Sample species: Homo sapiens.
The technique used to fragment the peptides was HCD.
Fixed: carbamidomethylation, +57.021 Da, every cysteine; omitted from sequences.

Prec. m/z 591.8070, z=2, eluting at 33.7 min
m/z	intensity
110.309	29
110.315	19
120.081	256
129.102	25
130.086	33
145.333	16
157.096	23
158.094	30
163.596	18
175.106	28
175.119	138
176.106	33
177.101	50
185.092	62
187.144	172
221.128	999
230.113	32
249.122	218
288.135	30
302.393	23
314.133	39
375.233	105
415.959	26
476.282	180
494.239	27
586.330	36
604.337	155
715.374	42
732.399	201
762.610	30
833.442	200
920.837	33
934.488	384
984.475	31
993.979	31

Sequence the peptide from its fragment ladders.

Neutral mass 1181.599 Da (precursor m/z 591.8070, 2+).

For the y series, read from the C-terminus and start from water plus a proton (19.018):
y1 175.119: +156.101 = R
y3 375.233: +200.114 = a mass that would fit L/I + S, or T + V
y4 476.282: +101.049 = T
y5 604.337: +128.055 = Q
y6 732.399: +128.062 = Q
y7 833.442: +101.043 = T
y8 934.488: +101.046 = T
From: last y ion; to: whole peptide (MH+); difference: 248.12 = a mass that would fit F + T

That gives <248.12>TTQQT<200.114>R; these steps do not settle the rest.

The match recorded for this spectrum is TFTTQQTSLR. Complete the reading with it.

248.12 = TF (calculated 248.116)
200.114 = SL (calculated 200.116)
The peptide's calculated mass is 1181.604 Da.

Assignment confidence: very high, 99%
Assignments:
- 175.119: y1
- 375.233: y3
- 476.282: y4
- 604.337: y5
- 732.399: y6
- 833.442: y7
- 934.488: y8
- 249.122: b2
- 158.094: y1-NH3
- 586.330: y5-H2O
- 715.374: y6-NH3
- 221.128: a2
- 230.113: internal-TQ
- 120.081: Imm-F